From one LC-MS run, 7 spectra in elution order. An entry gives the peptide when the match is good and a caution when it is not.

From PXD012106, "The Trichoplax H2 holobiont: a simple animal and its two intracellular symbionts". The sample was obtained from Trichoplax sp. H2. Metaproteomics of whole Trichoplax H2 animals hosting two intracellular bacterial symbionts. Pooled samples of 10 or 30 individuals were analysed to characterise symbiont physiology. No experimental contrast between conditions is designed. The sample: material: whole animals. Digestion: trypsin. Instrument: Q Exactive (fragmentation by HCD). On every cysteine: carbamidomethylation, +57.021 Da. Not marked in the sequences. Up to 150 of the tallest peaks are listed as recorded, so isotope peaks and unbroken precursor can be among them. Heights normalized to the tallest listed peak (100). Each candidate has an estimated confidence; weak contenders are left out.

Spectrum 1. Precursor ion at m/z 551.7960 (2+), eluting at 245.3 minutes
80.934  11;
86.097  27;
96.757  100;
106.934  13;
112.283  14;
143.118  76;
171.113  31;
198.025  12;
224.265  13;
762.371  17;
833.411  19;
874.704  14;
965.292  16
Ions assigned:
143.118: a2
171.113: b2
86.097: Imm-L/I
833.411: y9
762.371: y8
Leading candidate: AVVASGSELGGR
Confidence: 90%
Other contenders: none
PTMs: none
Formula: C45H79N15O17
Precursor mass error: -0.4 ppm
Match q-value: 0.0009
From protein: Adenylate kinase (TRIADDRAFT_50996, B3SA53)
Precursor neutral mass: 1101.577 Da

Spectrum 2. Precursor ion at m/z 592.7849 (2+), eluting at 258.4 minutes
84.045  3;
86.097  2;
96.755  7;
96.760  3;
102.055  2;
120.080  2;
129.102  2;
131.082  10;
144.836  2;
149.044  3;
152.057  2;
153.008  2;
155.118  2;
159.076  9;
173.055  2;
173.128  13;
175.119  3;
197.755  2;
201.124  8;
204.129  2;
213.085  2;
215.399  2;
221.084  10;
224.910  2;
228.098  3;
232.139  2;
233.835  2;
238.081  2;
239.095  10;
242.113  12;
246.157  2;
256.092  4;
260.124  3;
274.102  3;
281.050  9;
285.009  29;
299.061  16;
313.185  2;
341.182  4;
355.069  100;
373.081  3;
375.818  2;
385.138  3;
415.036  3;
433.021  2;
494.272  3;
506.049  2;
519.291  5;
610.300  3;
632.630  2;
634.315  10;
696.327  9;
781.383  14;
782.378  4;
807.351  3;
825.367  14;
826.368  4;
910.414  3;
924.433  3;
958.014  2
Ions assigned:
825.367: b8
242.113: b3-H2O
826.368: b8 isotope
175.119: y1
807.351: b8-H2O
84.045: Imm-E-H2O
260.124: b3
86.097: Imm-L/I
102.055: Imm-E
246.157: y2
Leading candidate: TSAHDEIANAR
Confidence: 90%
Other contenders: none
PTMs: none
Formula: C47H77N17O19
Precursor mass error: -2.5 ppm
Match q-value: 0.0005
From protein: C2 domain-containing protein (TRIADDRAFT_58202, B3S155)
Precursor neutral mass: 1183.555 Da

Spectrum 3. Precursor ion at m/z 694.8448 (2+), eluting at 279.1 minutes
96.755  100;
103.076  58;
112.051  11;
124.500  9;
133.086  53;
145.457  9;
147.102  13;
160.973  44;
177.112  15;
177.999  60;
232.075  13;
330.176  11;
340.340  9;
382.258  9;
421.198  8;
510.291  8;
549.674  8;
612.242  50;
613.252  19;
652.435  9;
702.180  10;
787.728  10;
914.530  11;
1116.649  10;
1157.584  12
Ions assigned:
232.075: b2
914.530: y9
Leading candidate: ACDQPLALTSANK
Confidence: 60%
Other contenders: none of these, 40%
Precursor neutral mass: 1387.675 Da

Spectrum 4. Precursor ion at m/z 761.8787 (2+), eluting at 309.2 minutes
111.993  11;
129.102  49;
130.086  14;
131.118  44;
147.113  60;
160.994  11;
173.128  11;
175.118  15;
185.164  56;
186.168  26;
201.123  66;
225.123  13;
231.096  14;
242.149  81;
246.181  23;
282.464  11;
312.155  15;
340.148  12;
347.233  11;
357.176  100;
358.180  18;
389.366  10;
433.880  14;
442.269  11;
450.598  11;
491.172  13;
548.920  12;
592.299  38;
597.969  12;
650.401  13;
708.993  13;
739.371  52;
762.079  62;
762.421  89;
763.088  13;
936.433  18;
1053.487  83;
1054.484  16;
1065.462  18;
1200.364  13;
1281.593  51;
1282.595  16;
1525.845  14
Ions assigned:
357.176: b3
1053.487: y10
242.149: b2
739.371: y7
1281.593: y12
592.299: y6
358.180: b3 isotope
1054.484: y10 isotope
1282.595: y12 isotope
175.118: y1
225.123: b2-NH3
340.148: b3-NH3
Leading candidate: LQDIGQEFGTTTGR
Confidence: 90%
Other contenders: none
PTMs: none
Formula: C64H103N19O24
Precursor mass error: +0.3 ppm
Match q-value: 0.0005
From protein: Adenylosuccinate synthetase (TRIADDRAFT_26635, B3S0D3)
Precursor neutral mass: 1521.743 Da

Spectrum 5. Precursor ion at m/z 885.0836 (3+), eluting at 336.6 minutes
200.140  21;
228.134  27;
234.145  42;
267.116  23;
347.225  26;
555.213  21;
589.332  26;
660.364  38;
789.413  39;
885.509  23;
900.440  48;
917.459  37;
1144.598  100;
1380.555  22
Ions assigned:
1144.598: y10
900.440: y8-NH3
234.145: y2
789.413: y7
660.364: y6
917.459: y8
228.134: int(IN)
347.225: y3
589.332: y5
267.116: a2
200.140: int(IN-CO)
Leading candidate: M(ox)FKEVDTNNDGEINIQEANQISK
Confidence: 90%
Other contenders: none
PTMs: oxidation on M1
Formula: C110H177N31O43S
Precursor mass error: -1.8 ppm
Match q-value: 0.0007
From protein: JmjC domain-containing protein (TRIADDRAFT_63974, B3RX21)
Precursor neutral mass: 2652.229 Da

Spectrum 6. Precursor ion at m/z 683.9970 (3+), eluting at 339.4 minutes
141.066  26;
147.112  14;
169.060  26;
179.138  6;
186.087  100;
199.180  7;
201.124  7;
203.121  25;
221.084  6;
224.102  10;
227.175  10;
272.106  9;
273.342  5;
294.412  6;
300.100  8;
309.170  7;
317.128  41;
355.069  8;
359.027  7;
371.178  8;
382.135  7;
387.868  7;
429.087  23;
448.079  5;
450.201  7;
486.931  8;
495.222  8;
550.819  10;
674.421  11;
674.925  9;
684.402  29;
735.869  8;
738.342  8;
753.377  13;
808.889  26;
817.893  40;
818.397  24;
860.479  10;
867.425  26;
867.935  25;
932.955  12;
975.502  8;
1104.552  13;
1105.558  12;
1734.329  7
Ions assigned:
186.087: b2
317.128: b3
817.893: y15++
867.425: y16++
169.060: b2-NH3
808.889: y15-H2O++
818.397: y15++ isotope
147.112: y1
1104.552: y9
753.377: y14++
932.955: y17++
1105.558: y9 isotope
860.479: y7
975.502: y8
300.100: b3-NH3
201.124: int(SL)
Leading candidate: ANMVEGSGSLEDQLENTKK
Confidence: 90%
Other contenders: none
PTMs: none
Formula: C83H140N24O34S
Precursor mass error: +0.4 ppm
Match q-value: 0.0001
From protein: SH3 domain-containing protein (TRIADDRAFT_59818, B3S6I6)
Precursor neutral mass: 2048.969 Da

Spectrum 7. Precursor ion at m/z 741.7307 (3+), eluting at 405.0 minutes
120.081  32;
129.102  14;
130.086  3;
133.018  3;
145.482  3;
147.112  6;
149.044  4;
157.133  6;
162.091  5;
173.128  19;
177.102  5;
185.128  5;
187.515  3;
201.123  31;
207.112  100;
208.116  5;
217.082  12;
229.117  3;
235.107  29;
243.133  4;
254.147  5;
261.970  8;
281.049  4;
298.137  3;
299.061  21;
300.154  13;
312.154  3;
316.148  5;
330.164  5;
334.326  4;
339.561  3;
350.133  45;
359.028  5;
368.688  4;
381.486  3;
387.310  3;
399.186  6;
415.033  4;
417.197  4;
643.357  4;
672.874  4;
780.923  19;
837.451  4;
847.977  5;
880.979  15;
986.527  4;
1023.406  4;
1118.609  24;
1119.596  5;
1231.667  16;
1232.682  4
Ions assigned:
207.112: a2
350.133: b3
120.081: Imm-F
201.123: int(IS)
235.107: b2
1118.609: y10
173.128: int(IS-CO)
780.923: y14++
1231.667: y11
880.979: y16++
129.102: y1-H2O
217.082: int(SE)
147.112: y1
316.148: int(DIS)
330.164: int(LSE)
208.116: a2 isotope
243.133: int(EI)
417.197: int(SLSE)
986.527: y18-NH3++
229.117: int(DI)
298.137: int(DIS-H2O)
312.154: int(LSE-H2O)
130.086: y1-NH3
Leading candidate: SFDISLSEIITEELKNTGVK
Confidence: 90%
Other contenders: none
PTMs: none
Formula: C98H163N23O35
Precursor mass error: +0.9 ppm
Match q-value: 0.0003
From protein: Glutathione reductase (TRIADDRAFT_52087, B3RLQ8)
Precursor neutral mass: 2222.170 Da